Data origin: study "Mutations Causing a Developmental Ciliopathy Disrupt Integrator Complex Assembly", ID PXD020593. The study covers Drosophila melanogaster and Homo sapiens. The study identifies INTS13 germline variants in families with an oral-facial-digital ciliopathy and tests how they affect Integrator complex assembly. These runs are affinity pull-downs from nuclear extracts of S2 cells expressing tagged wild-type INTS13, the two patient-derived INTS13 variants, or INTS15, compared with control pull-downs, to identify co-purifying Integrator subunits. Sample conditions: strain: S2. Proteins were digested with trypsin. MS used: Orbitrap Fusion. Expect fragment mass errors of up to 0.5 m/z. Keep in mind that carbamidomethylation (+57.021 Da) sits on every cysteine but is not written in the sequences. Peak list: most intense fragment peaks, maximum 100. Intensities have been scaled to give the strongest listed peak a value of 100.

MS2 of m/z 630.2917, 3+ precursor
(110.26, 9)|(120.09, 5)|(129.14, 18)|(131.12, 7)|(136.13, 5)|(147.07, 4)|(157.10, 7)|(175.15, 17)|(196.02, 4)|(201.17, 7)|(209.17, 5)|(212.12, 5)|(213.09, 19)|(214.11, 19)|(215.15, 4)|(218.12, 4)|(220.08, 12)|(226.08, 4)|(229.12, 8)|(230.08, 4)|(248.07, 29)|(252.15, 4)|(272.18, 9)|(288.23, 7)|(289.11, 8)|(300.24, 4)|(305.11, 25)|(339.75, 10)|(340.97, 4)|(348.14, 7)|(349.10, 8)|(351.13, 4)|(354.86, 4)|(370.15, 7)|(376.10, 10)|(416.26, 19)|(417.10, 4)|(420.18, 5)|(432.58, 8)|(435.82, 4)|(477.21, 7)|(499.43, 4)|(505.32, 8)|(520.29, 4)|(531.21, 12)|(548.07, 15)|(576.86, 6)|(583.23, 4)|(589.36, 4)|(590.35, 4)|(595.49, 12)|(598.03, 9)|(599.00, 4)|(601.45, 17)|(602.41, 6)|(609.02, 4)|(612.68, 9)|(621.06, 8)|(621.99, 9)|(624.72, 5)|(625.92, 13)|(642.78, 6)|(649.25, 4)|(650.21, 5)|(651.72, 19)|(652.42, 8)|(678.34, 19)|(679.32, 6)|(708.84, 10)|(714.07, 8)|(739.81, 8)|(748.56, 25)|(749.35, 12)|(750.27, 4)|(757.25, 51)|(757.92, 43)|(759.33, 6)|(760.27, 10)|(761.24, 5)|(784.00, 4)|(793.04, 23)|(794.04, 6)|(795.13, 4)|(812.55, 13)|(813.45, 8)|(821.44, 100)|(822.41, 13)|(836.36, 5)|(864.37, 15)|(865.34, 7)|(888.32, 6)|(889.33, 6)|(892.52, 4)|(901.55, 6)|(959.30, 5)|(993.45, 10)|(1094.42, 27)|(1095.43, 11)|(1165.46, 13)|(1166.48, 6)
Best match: SCGAPNHATEADFDKIR
Match probability: 99%
Chemical formula: C78H121N25O28S | Matched intensity: 53% | Cleavages seen: 15 of 16 | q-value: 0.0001 | From protein: Cytokine-like nuclear factor N-PAC (Ndf, Q8T079) | Residues: 119-135 | Protein's organism: Drosophila melanogaster | Observed mass: 1887.853 Da
Assignments: 821.44 y15++, 757.25 y13++, 248.07 b2, 1094.42 y9, 305.11 b3, 748.56 y13-H2O++, 793.04 y14++, 416.26 y3, 651.72 y11++, 678.34 y5, 601.45 y16+++, 175.15 y1, 864.37 y7, 548.07 y9++ or y15+++, 1165.46 y10, 812.55 y15-H2O++, 220.08 a2, 531.21 y4, 1095.43 y9 13C, 708.84 y12++, 993.45 y8, 339.75 y5++, 376.10 b4, 110.26 immonium H, 865.34 y7 13C, 157.10 y1-H2O, 288.23 y2, 679.32 y5 13C, 1166.48 y10 13C, 901.55 y16++, 120.09 immonium F, 417.10 y3 13C, 583.23 y10++